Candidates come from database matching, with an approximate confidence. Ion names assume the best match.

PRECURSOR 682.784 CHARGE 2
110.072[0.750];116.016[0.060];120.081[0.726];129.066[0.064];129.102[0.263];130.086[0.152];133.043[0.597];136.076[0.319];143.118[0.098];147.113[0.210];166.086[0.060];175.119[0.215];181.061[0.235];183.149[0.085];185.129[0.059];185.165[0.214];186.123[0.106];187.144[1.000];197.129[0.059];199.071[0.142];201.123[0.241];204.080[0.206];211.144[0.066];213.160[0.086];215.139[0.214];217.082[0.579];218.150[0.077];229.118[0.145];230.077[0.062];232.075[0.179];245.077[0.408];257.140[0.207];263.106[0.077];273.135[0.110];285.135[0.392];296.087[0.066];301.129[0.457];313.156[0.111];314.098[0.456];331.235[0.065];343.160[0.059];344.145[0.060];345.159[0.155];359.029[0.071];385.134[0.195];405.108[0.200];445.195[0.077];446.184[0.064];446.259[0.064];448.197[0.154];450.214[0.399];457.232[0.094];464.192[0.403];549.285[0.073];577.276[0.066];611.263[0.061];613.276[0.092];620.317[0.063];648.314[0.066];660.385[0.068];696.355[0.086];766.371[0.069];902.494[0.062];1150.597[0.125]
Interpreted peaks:
110.072  imm. H
120.081  imm. F
133.043  imm. C(cam)
217.082  a2
245.077  b2
464.192  internal-YYH
450.214  y3
136.076  imm. Y
405.108  b3
345.159  internal-C(+57.02)AL
448.197  internal-YHF
313.156  y2
613.276  y4
577.276  internal-LYYH
611.263  internal-YYHF
166.086  y1
Rank 1: DEC(+57.02)ALYYHFF - leaning, 80%
Neutral mass: 1363.553 Da

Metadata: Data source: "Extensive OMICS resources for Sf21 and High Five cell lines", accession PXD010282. Species in the dataset: Spodoptera frugiperda and Trichoplusia ni. Sample details: strain: Sf21; material: cells; extract: tryptic peptides, high pH reversed-phase prefractionated; method: MaxQuant Andromeda peak list, HCD FTMS. Enzyme used for proteolysis: trypsin. Peaks come from MaxQuant's processed lists, in which most multiply charged fragments are given as 1+.